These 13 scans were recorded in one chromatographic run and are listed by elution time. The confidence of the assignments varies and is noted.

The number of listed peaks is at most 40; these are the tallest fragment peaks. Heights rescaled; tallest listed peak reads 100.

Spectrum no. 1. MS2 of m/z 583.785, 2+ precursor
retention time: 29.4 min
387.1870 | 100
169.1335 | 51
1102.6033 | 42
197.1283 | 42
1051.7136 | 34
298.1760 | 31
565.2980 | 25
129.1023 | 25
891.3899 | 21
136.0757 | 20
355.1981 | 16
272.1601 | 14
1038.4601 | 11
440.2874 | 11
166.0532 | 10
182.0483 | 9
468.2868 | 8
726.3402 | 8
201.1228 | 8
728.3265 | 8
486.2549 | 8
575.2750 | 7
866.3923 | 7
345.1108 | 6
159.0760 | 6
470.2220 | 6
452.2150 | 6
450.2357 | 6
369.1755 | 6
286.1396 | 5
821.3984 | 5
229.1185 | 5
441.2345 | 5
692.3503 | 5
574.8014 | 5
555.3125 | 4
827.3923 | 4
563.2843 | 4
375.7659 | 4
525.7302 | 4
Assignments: Imm-Y (136.08), y1+ (166.05), y2-CH4SO+ (201.12), y4+ (450.24), y6+ (728.33), y7-CH4SO+ (827.39), y7+ (891.39), y8+ (1038.46)
Potential peptides:
* KFYYDGKVM(ox) (0.90)
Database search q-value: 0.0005
From protein: DNA topoisomerase 1 (TOP1, P11387)
Measured neutral mass: 1165.555 Da

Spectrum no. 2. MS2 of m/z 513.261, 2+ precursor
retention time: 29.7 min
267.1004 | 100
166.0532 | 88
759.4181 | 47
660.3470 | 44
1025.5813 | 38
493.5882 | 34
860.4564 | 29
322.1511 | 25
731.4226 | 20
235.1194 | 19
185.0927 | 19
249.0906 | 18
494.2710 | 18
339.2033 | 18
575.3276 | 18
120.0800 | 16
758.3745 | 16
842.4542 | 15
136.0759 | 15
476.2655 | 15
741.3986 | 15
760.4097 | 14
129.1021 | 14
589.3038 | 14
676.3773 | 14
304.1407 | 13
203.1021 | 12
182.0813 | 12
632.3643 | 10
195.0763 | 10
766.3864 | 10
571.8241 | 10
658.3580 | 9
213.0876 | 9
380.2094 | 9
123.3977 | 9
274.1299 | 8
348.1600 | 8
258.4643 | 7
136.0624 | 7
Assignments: y1+ (166.05), b2+ (185.09), y2-CH4SO+ (203.10), internal PH (235.12), y2-H2O+ (249.09), y2+ (267.10), b3-H2O+ (304.14), b3+ (322.15), internal PGLA (339.20), y3-H2O+ (348.16), b8++ (380.21), b6+ (589.30), b7+ (660.35), a8+ (731.42), b8-H2O+ (741.40), b8+ (759.42), b9-H2O+ (842.45), b9+ (860.46)
Potential peptides:
* SPHPGLAVTM(ox) (0.99)
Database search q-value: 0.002
From protein: CREB-binding protein (CREBBP, Q92793)
Measured neutral mass: 1024.507 Da

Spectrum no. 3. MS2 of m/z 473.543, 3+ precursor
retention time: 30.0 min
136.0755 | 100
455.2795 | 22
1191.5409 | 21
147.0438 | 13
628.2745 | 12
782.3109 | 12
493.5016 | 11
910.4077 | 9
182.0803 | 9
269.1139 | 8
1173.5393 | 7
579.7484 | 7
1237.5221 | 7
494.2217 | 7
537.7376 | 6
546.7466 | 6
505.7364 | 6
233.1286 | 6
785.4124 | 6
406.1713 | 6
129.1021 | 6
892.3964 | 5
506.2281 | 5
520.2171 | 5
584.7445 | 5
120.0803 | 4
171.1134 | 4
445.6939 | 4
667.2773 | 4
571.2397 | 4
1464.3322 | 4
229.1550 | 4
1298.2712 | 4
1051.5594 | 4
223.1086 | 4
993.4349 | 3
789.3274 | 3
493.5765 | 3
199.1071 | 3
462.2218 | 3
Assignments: Imm-F (120.08), Imm-Y (136.08), internal PT-CO (171.11), y1+ (182.08), internal PT (199.11), a2+ (233.13), y2+ (269.11), y3+ (406.17), y4+ (520.22), y9-NH3++ (571.24), y9++ (579.75), y10++ (628.27), y5+ (667.28), y6+ (782.31), y7-H2O+ (892.40), y7+ (910.41), b10-CH4SO+ (1173.54), y10-CH4SO+ (1191.54), b10+ (1237.52)
Potential peptides:
* YPTM(ox)KDFNHSY (0.99)
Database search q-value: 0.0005
From protein: Transmembrane protein 50A (TMEM50A, O95807)
Measured neutral mass: 1417.607 Da

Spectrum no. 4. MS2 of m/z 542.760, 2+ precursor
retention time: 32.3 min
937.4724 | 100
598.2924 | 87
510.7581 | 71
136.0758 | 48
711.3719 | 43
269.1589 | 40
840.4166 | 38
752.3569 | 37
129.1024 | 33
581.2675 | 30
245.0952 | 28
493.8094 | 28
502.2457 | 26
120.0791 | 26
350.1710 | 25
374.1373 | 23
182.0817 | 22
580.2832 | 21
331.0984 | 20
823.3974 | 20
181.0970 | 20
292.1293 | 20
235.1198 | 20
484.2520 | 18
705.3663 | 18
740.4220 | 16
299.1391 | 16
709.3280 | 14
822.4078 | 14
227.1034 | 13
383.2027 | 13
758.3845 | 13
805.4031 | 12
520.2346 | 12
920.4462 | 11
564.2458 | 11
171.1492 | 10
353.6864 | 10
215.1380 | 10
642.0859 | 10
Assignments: b2-CH4SO+ (181.10), internal PE (227.10), b2+ (245.10), y2+ (269.16), b3+ (374.14), y3+ (383.20), y4+ (484.25), prec-CH4SO++ (510.76), y5-H2O+ (580.28), y5-NH3+ (581.27), y5+ (598.29), y6+ (711.37), b7-CH4SO+ (752.36), y7-H2O+ (822.41), y7-NH3+ (823.40), y7+ (840.42), y8-NH3+ (920.45), y8+ (937.47)
Potential peptides:
* M(ox)PEINTNHL (0.99)
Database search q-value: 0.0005
From protein: Isopentenyl-diphosphate Delta-isomerase 1 (IDI1, Q13907)
Measured neutral mass: 1083.505 Da

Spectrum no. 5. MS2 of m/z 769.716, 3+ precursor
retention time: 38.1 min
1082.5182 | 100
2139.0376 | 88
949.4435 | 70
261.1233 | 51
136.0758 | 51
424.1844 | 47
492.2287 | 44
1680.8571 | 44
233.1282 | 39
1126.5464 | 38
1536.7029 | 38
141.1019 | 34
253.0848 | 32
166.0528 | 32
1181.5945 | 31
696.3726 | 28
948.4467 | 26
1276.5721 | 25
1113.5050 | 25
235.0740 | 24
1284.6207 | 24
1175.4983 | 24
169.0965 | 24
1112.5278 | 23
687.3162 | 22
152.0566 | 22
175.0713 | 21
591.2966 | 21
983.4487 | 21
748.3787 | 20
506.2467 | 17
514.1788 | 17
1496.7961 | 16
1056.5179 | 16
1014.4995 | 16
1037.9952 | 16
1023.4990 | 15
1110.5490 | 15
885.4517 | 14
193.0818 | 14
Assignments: a2+ (141.10), b2+ (169.10), y2-H2O+ (175.07), y2+ (193.08), internal SM(ox) (235.07), b9++ (492.23), y5+ (514.18), b11++ (591.30), b14++ (748.38), b9+ (983.45), b19++ (1014.50), b10+ (1082.52), y11+ (1126.55), b11+ (1181.59), b16+ (1680.86), y20+ (2139.04)
Potential peptides:
* APSQEDRAQVVSNLKGISM(ox)SSS (0.90)
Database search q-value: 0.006
From protein: Talin-1 (TLN1, Q9Y490)
Measured neutral mass: 2306.126 Da

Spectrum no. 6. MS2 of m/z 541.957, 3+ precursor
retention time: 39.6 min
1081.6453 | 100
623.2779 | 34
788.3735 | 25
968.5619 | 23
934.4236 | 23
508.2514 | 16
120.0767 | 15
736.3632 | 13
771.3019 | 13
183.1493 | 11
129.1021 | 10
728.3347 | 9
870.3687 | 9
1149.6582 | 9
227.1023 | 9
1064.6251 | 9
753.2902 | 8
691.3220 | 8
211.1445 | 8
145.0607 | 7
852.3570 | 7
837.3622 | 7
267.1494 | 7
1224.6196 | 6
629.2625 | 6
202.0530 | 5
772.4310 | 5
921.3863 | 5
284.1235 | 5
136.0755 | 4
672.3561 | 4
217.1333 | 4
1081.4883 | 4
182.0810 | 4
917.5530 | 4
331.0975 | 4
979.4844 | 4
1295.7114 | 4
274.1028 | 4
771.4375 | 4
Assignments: b2+ (145.06), y2-NH3+ (227.10), b3+ (274.10), y3-NH3+ (284.12), b6+ (629.26), b7+ (728.33), b12+ (1224.62)
Potential peptides:
* SGEAFHVGKTPIVGQP (0.90)
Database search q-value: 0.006
From protein: Alpha-2-HS-glycoprotein (AHSG, P12763)
Measured neutral mass: 1622.849 Da

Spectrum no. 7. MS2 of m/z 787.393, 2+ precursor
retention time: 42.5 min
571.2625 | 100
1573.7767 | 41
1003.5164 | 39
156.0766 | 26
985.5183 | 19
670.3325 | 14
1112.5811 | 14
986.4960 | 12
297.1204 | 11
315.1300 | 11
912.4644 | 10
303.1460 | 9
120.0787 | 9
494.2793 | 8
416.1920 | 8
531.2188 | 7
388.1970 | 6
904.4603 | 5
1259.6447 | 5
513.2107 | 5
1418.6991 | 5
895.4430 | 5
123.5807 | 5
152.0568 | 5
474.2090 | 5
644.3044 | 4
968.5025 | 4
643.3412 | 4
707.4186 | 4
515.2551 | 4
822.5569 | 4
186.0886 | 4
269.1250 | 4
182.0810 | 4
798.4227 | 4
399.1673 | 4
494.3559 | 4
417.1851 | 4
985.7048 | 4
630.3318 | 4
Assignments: Imm-F (120.08), y1+ (156.08), internal GQ (186.09), internal PGN (269.13), b3-H2O+ (297.12), y2+ (303.15), b3+ (315.13), internal PGNF (416.19), y3+ (417.19), y4+ (474.21), b5-H2O+ (531.22), y5+ (571.26), y11++ (630.33), b6-H2O+ (644.30), y6+ (670.33), y7+ (798.42), y8-NH3+ (895.44), b8+ (904.46), y8+ (912.46), b9-H2O+ (985.52), b9-NH3+ (986.50), b9+ (1003.52), y10+ (1112.58), y11+ (1259.64), b13+ (1418.70), prec+ (1573.78)
Potential peptides:
* EGQFSINKVPGNFH (0.99)
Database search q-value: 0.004
From protein: Endoplasmic reticulum-Golgi intermediate compartment protein 1 (ERGIC1, Q969X5)
Measured neutral mass: 1572.771 Da

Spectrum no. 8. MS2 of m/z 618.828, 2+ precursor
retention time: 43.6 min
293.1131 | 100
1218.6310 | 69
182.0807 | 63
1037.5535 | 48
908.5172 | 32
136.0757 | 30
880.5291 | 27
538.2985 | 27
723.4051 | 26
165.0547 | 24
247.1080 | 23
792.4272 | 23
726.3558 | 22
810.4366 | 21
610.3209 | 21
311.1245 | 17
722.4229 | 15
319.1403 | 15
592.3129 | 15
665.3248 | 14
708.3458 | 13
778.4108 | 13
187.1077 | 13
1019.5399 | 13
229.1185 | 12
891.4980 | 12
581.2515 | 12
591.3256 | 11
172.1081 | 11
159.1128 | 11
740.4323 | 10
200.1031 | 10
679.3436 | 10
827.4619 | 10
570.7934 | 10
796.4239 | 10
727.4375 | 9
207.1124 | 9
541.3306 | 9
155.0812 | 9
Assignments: Imm-Y (136.08), internal SV-CO (159.11), a2+ (172.11), y1+ (182.08), internal SV (187.11), b2+ (200.10), internal VE (229.12), y2-H2O+ (293.11), y2+ (311.12), prec-NH3++ (610.32), b7-H2O+ (722.42), b7+ (740.43), b8-NH3+ (810.44), b8+ (827.46), y8+ (908.52), y9-H2O+ (1019.54), y9+ (1037.55)
Potential peptides:
* QAEGKLISVEY (0.99)
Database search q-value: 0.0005
From protein: Sterile alpha motif domain-containing protein 9-like (SAMD9L, Q8IVG5)
Measured neutral mass: 1235.641 Da

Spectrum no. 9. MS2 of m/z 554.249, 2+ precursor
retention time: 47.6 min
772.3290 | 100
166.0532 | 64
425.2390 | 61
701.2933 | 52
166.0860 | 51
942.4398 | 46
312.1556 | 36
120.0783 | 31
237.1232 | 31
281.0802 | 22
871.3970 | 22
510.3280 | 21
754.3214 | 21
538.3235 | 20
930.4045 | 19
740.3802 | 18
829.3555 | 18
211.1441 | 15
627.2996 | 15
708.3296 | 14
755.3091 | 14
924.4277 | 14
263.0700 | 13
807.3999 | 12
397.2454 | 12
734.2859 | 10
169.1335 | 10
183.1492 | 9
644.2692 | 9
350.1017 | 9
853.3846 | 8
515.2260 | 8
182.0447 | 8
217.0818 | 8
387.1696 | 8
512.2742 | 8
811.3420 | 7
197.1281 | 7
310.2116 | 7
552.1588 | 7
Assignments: y1+ (166.05), a2+ (183.15), b2+ (211.14), y2-CH4SO+ (217.08), y2-H2O+ (263.07), y2+ (281.08), b3+ (310.21), internal PVD (312.16), y3-H2O+ (350.10), a4+ (397.25), b4+ (425.24), a5+ (510.33), internal PVDIS (512.27), b5+ (538.32), y5-H2O+ (552.16), internal PVDISD (627.30), y7-CH4SO+ (734.29), b7+ (740.38), b9-H2O+ (924.43), y9-CH4SO+ (930.40), b9+ (942.44)
Potential peptides:
* IPVDISDSDM(ox) (0.99)
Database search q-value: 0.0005
From protein: T-complex protein 1 subunit gamma (CCT3, P49368)
Measured neutral mass: 1106.483 Da
Likely co-fragmented peptide: M(ox)PAAQEGAVAF [z=2] - y1+ (166.09), y2+ (237.12), b4+ (387.17), b5+ (515.23), b6+ (644.27), b7+ (701.29), b8+ (772.33), b9+ (871.40)

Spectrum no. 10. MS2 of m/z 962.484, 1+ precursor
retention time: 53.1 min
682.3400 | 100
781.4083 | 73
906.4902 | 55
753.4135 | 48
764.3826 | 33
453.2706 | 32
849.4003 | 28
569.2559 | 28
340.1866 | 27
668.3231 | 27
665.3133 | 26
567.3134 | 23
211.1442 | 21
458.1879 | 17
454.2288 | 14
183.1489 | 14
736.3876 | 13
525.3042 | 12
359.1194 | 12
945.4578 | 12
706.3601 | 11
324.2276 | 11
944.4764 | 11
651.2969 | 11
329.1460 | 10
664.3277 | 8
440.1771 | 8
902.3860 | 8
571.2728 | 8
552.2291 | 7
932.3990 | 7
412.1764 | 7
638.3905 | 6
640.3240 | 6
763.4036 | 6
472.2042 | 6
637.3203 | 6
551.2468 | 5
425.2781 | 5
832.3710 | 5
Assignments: a2+ (183.15), b2+ (211.14), b3+ (324.23), internal NDV (329.15), internal PIE (340.19), internal END (359.12), a4+ (425.28), b4+ (453.27), internal PIEN (454.23), internal ENDV (458.19), internal IEND (472.20), b5+ (567.31), internal PIEND (569.26), b6-H2O+ (664.33), b6-NH3+ (665.31), internal PIENDV (668.32), b6+ (682.34), a7+ (753.41), b7-H2O+ (763.40), b7-NH3+ (764.38), b7+ (781.41), y7-NH3+ (832.37), y7+ (849.40), prec-H2O+ (944.48), prec-NH3+ (945.46)
Potential peptides:
* LPIENDVY (0.99)
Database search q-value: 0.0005
From protein: Syntaxin-binding protein 1 (STXBP1, P61764)
Measured neutral mass: 961.477 Da

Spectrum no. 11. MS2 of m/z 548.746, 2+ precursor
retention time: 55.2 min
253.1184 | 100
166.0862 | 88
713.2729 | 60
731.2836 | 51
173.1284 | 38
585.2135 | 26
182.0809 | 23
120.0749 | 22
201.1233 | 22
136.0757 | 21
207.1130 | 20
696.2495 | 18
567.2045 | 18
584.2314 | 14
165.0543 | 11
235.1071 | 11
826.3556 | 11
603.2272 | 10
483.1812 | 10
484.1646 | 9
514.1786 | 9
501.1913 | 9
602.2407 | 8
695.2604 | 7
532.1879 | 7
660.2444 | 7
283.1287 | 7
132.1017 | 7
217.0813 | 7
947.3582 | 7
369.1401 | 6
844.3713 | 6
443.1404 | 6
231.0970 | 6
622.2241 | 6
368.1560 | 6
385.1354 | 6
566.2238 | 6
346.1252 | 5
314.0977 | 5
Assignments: y1+ (166.09), internal IS-CO (173.13), internal IS (201.12), internal DT (217.08), internal TE (231.10), y2-H2O+ (235.11), y2+ (253.12), internal DTE (346.13), b4-H2O+ (368.16), b4-NH3+ (369.14), b5-H2O+ (483.18), b5-NH3+ (484.16), b5+ (501.19), b6-H2O+ (584.23), b6-NH3+ (585.21), b6+ (602.24), b7-H2O+ (713.27), b7+ (731.28), b8+ (844.37)
Potential peptides:
* QAADDTEISF (0.99)
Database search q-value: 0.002
From protein: Drebrin-like protein (DBNL, Q9UJU6)
Measured neutral mass: 1095.477 Da

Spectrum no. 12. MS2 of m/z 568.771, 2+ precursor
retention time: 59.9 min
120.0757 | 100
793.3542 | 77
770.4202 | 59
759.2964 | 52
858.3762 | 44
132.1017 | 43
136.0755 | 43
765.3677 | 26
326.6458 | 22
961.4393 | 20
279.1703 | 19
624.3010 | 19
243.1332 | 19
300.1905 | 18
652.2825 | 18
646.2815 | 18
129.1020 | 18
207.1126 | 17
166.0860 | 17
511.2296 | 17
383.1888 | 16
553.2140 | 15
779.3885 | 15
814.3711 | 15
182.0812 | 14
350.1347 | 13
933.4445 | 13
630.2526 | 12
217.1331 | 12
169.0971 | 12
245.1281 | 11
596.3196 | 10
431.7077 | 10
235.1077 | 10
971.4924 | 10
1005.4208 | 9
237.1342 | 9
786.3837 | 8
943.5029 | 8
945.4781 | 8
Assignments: y1+ (132.10), Imm-Y (136.08), y2+ (279.17), b5+ (630.25), b6+ (759.30), b8+ (1005.42)
Potential peptides:
* HYDDVEVFI (0.98)
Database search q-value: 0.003
From protein: Ribosomal oxygenase 2 (RIOX2, Q8IUF8)
Measured neutral mass: 1135.527 Da

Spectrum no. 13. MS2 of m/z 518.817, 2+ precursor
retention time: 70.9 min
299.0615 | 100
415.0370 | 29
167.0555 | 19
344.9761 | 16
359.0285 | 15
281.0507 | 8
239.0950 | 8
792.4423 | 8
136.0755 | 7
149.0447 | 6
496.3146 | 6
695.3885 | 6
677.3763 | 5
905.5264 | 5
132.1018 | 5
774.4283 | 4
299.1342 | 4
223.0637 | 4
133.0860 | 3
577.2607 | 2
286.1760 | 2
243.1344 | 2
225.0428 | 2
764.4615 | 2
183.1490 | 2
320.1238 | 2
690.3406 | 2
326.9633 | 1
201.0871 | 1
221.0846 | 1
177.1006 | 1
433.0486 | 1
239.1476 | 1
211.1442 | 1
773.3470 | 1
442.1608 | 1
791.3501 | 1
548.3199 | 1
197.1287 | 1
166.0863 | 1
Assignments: y1+ (132.10), b6-H2O+ (677.38), b6+ (695.39), b7-H2O+ (774.43), b7+ (792.44), b8+ (905.53)
Potential peptides:
* FPHLLSPLL (0.80)
* FPKPPQPII (0.05)
Measured neutral mass: 1035.619 Da

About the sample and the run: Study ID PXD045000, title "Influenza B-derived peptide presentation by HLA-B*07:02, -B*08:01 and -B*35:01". Sample from Homo sapiens. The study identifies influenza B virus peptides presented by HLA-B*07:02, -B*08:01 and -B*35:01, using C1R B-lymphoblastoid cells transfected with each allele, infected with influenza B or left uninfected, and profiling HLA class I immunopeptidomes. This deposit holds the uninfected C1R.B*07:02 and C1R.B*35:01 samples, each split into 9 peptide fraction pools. The sample: strain: C1R.B*35:01; material: B-lymphoblastoid cells; genotype: transfected with HLA-B*35:01; treatment: uninfected; extract: HLA class I peptides immunopurified with W6/32 antibody; fraction: pool 7. Take into account that no protease digestion was applied to these peptides. The peptides were measured on Q Exactive.